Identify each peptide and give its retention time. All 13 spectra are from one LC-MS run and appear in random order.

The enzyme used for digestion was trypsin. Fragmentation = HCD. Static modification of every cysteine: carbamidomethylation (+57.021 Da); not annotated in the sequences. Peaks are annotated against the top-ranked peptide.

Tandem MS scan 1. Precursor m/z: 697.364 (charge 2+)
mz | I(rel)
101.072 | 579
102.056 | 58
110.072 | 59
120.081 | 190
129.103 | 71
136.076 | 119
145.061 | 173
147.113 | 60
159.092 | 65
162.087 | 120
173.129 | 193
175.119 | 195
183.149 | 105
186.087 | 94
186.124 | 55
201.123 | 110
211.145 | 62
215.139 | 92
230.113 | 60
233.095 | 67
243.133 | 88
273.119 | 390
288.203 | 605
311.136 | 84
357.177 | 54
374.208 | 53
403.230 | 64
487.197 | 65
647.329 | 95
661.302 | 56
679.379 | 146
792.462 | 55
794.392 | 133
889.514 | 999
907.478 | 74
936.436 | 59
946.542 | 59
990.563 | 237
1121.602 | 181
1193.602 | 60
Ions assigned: y1 +R = 175.119; y2 +L = 288.203; y3 +D = 403.230; y5 +YI = 679.379; y6 +I = 792.462; y7 +P = 889.514; y8 +T = 990.563; y9 +M = 1121.602; b2 +SG = 145.061; b3 +Q = 273.119; b5-H2O = 487.197; PI-CO internal = 183.149; GQ internal = 186.087; PI internal = 211.145; MT internal = 233.095; PIY internal = 374.208; immonium Q = 101.072; immonium Y = 136.076
Proposed sequence: SGQMTPIYIDLR
Confidence: firm
Eluted at 52.7 min

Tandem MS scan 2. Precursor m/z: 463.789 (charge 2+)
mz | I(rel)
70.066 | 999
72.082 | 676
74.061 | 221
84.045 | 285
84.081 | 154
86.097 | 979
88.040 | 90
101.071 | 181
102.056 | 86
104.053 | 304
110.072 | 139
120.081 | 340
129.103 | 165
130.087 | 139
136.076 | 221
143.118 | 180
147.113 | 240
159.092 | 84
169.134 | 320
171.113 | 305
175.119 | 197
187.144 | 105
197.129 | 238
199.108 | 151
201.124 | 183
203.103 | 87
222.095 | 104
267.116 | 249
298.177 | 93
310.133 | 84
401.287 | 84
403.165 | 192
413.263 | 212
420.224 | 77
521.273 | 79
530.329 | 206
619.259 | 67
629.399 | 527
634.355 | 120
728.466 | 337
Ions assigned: y1 +R = 175.119; y3 +LI = 401.287; y4 +E = 530.329; y5 +V = 629.399; y6 +V = 728.466; y7++ +P = 413.263; b2 +TP = 199.108; b3 +V = 298.177; a1 = 74.061; a2 = 171.113; PV-CO internal = 169.134; PV internal = 197.129; immonium P = 70.066; immonium V = 72.082; immonium E-H2O = 84.045; immonium L/I = 86.097; immonium E = 102.056
Proposed sequence: TPVVELIR
Confidence: firm
Eluted at 38.0 min

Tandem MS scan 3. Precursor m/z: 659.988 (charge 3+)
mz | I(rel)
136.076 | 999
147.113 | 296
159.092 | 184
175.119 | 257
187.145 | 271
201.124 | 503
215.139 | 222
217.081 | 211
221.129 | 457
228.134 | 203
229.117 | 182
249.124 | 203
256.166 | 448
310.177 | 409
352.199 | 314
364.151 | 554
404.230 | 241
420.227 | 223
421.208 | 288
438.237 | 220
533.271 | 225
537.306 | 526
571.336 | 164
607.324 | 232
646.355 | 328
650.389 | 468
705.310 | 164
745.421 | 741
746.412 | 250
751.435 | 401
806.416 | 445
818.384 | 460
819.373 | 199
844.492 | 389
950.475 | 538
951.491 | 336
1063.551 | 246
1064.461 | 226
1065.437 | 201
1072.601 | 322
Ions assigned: y1 +K = 147.113; y2 +Y = 310.177; y3 +Q = 438.237; y4 +V = 537.306; y5 +L = 650.389; y6 +T = 751.435; b2 +IT = 215.139; b3 +H = 352.199; b7 = 818.384; b9 +MD = 1064.461; y3-H2O = 420.227; y3-NH3 = 421.208; a2 = 187.145; immonium Y = 136.076
Proposed sequence: ITHFGFDMDYTLVQYK
Confidence: firm
Likely co-fragmented peptide: TFDLVVLTDAAR/2 at m/z 660.86, with y1 = 175.119; b2 = 249.124; b3 = 364.151; y5 = 533.271; y6 = 646.355; y7 = 745.421; y8 = 844.492; y10 = 1072.601
Eluted at 63.2 min

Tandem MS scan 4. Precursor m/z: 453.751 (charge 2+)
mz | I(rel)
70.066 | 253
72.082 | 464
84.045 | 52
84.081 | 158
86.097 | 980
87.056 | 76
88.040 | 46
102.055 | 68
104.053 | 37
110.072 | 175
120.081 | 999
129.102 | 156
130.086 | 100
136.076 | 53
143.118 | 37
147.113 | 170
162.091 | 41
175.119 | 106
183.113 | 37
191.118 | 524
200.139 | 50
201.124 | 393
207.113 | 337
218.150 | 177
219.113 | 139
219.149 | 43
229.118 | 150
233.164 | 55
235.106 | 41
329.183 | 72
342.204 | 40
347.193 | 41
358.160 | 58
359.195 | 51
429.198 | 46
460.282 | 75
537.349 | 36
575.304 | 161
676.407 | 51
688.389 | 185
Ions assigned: y1 +K = 147.113; y2 +A = 218.150; y3 +E = 347.193; y4 +L = 460.282; y5 +D = 575.304; y6 +I = 688.389; b2 +AF = 219.113; y1-H2O = 129.102; y1-NH3 = 130.086; y2-H2O = 200.139; y2-NH3 = 201.124; y3-H2O = 329.183; a2 = 191.118; ID internal = 229.118; IDL internal = 342.204; DLE internal = 358.160; DLEA internal = 429.198; immonium E-H2O = 84.045; immonium K-NH3 = 84.081; immonium L/I = 86.097; immonium D = 88.040; immonium E = 102.055; immonium F = 120.081
Proposed sequence: AFIDLEAK
Confidence: firm
Eluted at 40.3 min

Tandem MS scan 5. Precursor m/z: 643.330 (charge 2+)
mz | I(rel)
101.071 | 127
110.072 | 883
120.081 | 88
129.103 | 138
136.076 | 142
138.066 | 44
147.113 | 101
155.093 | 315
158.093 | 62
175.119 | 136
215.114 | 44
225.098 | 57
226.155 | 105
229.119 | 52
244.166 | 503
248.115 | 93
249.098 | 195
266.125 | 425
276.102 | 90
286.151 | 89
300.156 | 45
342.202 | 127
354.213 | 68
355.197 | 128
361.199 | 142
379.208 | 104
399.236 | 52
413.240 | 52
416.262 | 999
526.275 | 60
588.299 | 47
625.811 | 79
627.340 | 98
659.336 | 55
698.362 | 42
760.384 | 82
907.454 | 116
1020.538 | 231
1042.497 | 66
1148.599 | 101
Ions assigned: y1 +K = 147.113; y2 +P = 244.166; y5 +SEQ = 588.299; y6 +A = 659.336; y7 +T = 760.384; y8 +F = 907.454; y9 +L = 1020.538; y10 +Q = 1148.599; b2 +HQ = 266.125; b3 +L = 379.208; b4 +F = 526.275; b6 +TA = 698.362; b9 +SEQ = 1042.497; y1-H2O = 129.103; y2-H2O = 226.155; y3-H2O = 354.213; y3-NH3 = 355.197; b2-H2O = 248.115; b2-NH3 = 249.098; b3-H2O = 361.199; immonium Q = 101.071; immonium H = 110.072; immonium F = 120.081
Proposed sequence: HQLFTASEQPK
Confidence: firm
Eluted at 17.8 min

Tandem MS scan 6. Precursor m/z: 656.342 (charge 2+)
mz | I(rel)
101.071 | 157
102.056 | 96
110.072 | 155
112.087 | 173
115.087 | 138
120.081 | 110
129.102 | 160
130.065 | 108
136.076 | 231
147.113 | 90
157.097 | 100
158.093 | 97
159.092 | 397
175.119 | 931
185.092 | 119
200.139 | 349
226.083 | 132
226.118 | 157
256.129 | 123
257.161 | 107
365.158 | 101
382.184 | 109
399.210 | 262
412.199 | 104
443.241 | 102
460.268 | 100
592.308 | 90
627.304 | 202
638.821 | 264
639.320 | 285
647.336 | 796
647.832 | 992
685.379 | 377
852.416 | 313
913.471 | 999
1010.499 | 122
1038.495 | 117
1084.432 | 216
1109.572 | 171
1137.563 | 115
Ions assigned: y1 +R = 175.119; y3 +WV = 460.268; y5 +PQ = 685.379; y7 +PM = 913.471; y9++ +NR = 592.308; b3 +QNR = 399.210; b5 +PM = 627.304; b7 +PQ = 852.416; b8 +W = 1038.495; b9 +V = 1137.563; y1-NH3 = 158.093; y2-NH3 = 257.161; y3-NH3 = 443.241; b2-NH3 = 226.083; b3-NH3 = 382.184; a1 = 101.071; a8 = 1010.499; a9 = 1109.572; precursor-H2O++ = 647.336; precursor-NH3++ = 647.832; PQ internal = 226.118; PQW internal = 412.199; immonium R-NH3 = 112.087; immonium W = 159.092
Proposed sequence: QNRPMPQWVR
Confidence: firm
Eluted at 25.6 min

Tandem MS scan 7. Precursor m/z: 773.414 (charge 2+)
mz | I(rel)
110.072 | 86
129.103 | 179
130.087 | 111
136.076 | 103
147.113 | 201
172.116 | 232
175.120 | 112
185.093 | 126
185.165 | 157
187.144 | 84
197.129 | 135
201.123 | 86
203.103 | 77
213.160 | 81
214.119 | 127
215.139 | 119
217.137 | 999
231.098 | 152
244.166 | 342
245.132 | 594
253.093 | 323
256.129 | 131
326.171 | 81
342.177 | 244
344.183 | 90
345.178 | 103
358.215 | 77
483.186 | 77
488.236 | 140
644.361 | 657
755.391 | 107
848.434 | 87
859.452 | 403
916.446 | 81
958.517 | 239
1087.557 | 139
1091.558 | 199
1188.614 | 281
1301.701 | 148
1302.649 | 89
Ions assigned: y1 +K = 147.113; y6 = 644.361; y8 +SQ = 859.452; y9 +V = 958.517; y10 +E = 1087.557; y11 +T = 1188.614; y12 +L = 1301.701; b2 +MI = 245.132; b3 +L = 358.215; y1-H2O = 129.103; y1-NH3 = 130.087; y7-NH3 = 755.391; a2 = 217.137; LT-CO internal = 187.144; LT-H2O internal = 197.129; TE-CO internal = 203.103; LT internal = 215.139; TE internal = 231.098; LTE-H2O internal = 326.171; LTE internal = 344.183
Proposed sequence: MILTEVSQPTEGIK
Confidence: firm
Eluted at 43.3 min

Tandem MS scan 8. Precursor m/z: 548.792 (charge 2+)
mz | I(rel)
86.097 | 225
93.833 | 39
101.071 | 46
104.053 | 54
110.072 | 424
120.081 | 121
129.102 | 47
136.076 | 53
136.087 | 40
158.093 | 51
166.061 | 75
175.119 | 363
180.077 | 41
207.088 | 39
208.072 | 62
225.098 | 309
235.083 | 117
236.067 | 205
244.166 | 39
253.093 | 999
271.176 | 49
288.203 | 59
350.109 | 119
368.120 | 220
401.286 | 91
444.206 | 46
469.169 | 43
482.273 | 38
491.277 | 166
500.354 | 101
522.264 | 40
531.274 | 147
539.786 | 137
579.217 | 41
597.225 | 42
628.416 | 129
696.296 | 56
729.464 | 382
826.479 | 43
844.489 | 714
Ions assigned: y1 +R = 175.119; y2 +I = 288.203; y3 +L = 401.286; y4 +V = 500.354; y5 +Q = 628.416; y6 +T = 729.464; y7 +D = 844.489; y8++ +H = 491.277; b2 +DH = 253.093; b3 +D = 368.120; b4 +T = 469.169; b5 +Q = 597.225; b6 +V = 696.296; y1-NH3 = 158.093; y2-NH3 = 271.176; y7-H2O = 826.479; y8-H2O++ = 482.273; b2-H2O = 235.083; b3-H2O = 350.109; b5-H2O = 579.217; a2 = 225.098; precursor-H2O++ = 539.786; DTQV internal = 444.206; immonium L/I = 86.097; immonium Q = 101.071; immonium H = 110.072
Proposed sequence: DHDTQVLIR
Confidence: firm
Eluted at 19.1 min

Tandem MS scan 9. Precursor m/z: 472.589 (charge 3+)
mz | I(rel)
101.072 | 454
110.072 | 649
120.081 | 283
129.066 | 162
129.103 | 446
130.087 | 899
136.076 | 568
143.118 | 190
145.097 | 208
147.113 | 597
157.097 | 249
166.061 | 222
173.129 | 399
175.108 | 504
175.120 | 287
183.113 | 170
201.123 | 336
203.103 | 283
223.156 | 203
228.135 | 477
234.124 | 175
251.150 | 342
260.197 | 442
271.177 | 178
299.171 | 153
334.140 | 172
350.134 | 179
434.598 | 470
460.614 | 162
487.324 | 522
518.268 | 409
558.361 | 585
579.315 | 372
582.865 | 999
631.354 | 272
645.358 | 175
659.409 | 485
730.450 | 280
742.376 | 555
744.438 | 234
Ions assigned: y1 +K = 147.113; y2 +L = 260.197; y5 +GGI = 487.324; y6 +A = 558.361; y7 +T = 659.409; y8 +A = 730.450; b2 +LN = 228.135; y1-H2O = 129.103; y1-NH3 = 130.087; AGGI internal = 299.171; immonium Q = 101.072
Proposed sequence: LNQDSQATAGGILK
Confidence: firm
Eluted at 26.6 min

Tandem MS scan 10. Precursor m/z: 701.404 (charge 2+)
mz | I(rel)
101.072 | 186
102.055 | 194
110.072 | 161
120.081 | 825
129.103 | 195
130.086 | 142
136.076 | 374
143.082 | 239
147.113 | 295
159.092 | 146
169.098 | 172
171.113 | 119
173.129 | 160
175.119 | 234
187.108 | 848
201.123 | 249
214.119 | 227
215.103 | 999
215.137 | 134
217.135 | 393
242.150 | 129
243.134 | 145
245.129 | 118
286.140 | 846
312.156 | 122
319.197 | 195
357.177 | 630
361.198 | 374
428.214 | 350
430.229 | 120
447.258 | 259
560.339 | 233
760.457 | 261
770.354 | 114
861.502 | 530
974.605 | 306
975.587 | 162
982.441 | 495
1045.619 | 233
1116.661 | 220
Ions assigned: y1 +K = 147.113; y3 +AT = 319.197; y4 +Q = 447.258; y5 +I = 560.339; y7 +SL = 760.457; y8 +T = 861.502; y10 +AL = 1045.619; y11 +A = 1116.661; b2 +DV = 215.103; b3 +A = 286.140; b4 +A = 357.177; b5 +A = 428.214; y1-H2O = 129.103; y1-NH3 = 130.086; y4-NH3 = 430.229; a2 = 187.108; AA internal = 143.082; VA internal = 171.113; SL-CO internal = 173.129; SL internal = 201.123; AAA internal = 214.119; LT internal = 215.137; IQ internal = 242.150; immonium Q = 101.072
Proposed sequence: DVAAALTSLIQATK
Confidence: firm
Eluted at 80.3 min

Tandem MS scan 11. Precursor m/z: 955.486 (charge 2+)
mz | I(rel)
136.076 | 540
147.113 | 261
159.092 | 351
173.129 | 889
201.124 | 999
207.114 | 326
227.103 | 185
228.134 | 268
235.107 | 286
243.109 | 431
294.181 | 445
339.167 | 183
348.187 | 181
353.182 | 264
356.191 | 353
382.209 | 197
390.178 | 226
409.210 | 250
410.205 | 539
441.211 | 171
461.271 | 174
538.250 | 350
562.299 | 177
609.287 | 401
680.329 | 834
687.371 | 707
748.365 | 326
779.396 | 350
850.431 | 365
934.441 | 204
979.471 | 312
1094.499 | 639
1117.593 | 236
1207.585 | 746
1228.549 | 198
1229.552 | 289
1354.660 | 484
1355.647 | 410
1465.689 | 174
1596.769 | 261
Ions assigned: y1 +K = 147.113; y2 +F = 294.181; y3 +D = 409.210; y4 +E = 538.250; y5 +A = 609.287; y6 +A = 680.329; y7 +V = 779.396; y8 +A = 850.431; y9 +E = 979.471; y10 +D = 1094.499; y11 +L = 1207.585; y12 +F = 1354.660; y14 +NQ = 1596.769; b2 +TV = 201.124; y13-NH3 = 1465.689; a2 = 173.129; IN internal = 228.134; NQ internal = 243.109; INQ internal = 356.191; NQF internal = 390.178
Proposed sequence: TVINQFLDEAVAAEDFK
Confidence: firm
Eluted at 79.8 min

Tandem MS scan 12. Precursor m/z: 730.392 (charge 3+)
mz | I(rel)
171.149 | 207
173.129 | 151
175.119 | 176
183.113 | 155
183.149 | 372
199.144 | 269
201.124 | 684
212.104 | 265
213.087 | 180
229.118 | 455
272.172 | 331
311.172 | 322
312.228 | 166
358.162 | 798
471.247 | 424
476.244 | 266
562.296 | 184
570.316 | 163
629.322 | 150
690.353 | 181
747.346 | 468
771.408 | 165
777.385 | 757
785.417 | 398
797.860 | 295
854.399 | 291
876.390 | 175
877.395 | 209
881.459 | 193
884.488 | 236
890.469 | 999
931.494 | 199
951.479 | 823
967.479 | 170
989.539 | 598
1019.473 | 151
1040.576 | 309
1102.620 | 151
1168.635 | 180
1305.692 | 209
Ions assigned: y1 +R = 175.119; y2 +P = 272.172; y5 +EVE = 629.322; y10 = 1040.576; y11 +Q = 1168.635; y16++ = 881.459; b2 +VT = 201.124; b7 = 785.417; b12 = 1305.692; b2-H2O = 183.113; b3-H2O = 311.172; a2 = 173.129; LDE internal = 358.162
Proposed sequence: VTQVLDEVHQGVVGVEVEPR
Confidence: firm
Eluted at 49.5 min

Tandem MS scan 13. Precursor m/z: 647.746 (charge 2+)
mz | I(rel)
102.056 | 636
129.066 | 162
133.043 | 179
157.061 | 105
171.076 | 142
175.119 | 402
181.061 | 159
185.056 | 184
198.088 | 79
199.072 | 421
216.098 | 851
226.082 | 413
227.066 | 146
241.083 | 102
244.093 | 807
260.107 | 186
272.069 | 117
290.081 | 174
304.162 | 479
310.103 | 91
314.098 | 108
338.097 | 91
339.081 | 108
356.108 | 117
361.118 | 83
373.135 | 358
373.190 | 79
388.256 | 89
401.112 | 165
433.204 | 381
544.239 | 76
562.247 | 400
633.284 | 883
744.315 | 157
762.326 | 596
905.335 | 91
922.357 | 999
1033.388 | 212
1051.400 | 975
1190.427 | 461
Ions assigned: y1 +R = 175.119; y2 +E = 304.162; y3 +E = 433.204; y4 +E = 562.247; y5 +A = 633.284; y6 +E = 762.326; y7 +C = 922.357; y8 +E = 1051.400; b2 +NE = 244.093; b3 +E = 373.135; y4-H2O = 544.239; y6-H2O = 744.315; y7-NH3 = 905.335; y8-H2O = 1033.388; b2-H2O = 226.082; b2-NH3 = 227.066; b3-NH3 = 356.108; a2 = 216.098; EC-H2O internal = 272.069; EC internal = 290.081; CEA internal = 361.118; immonium E = 102.056; immonium C(cam) = 133.043
Proposed sequence: NEECEAEEER
Confidence: firm
Eluted at 9.9 min